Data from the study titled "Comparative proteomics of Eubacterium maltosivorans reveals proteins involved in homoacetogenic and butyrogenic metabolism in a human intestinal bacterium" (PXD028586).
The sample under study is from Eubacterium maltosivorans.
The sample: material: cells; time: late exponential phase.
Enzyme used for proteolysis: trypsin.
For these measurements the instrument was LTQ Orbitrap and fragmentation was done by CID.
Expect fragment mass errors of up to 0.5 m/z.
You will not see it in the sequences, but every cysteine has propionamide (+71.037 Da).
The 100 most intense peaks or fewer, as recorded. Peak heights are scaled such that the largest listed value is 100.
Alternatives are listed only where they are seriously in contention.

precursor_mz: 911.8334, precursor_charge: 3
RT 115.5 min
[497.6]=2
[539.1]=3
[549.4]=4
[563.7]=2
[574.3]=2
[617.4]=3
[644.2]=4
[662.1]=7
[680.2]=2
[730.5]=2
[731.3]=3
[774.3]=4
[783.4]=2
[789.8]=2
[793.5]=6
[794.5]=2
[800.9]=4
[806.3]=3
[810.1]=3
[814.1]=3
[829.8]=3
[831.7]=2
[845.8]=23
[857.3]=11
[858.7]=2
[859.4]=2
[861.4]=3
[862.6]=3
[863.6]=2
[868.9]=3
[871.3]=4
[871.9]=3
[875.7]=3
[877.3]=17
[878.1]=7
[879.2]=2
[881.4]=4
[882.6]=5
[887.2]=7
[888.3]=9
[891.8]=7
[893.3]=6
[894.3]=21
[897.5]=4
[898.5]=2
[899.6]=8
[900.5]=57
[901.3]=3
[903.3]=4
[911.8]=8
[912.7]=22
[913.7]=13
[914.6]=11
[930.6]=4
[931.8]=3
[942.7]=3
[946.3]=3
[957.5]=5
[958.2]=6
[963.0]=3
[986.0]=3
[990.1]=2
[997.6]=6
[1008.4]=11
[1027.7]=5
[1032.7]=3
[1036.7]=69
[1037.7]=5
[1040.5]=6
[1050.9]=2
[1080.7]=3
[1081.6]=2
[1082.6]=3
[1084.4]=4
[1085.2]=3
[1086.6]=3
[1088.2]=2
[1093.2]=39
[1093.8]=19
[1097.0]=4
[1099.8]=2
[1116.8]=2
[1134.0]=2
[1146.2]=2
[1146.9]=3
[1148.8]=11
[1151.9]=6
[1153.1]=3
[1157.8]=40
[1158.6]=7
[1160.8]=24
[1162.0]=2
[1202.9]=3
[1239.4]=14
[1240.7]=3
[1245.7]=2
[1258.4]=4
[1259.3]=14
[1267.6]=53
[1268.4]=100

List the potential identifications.
AQGYEIGTSLLEEDKIDLAKDLLAK 0.90

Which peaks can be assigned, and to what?
ion	m/z
y23³⁺	845.8
y15²⁺ or b24-H2O³⁺	857.3
y24³⁺	888.3
y18²⁺	1008.4
y19²⁺	1036.7
y20²⁺	1093.2
y21-H2O²⁺	1148.8
y21²⁺	1157.8
y22²⁺	1239.4
y23²⁺	1267.6

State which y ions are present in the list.
y18, y19, y20, y21, y22, y23 and y24.

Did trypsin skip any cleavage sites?
2, C-terminal to K15 and K20.

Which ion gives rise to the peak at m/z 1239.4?
The identity of the m/z 1239.4 peak is y22²⁺: the last 22 residues (YEIGTSLLEEDKIDLAKDLLAK), charge 2+.

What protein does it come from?
Phosphoglycerate kinase (pgk, A0A4V1GMC8), residues 230 to 254.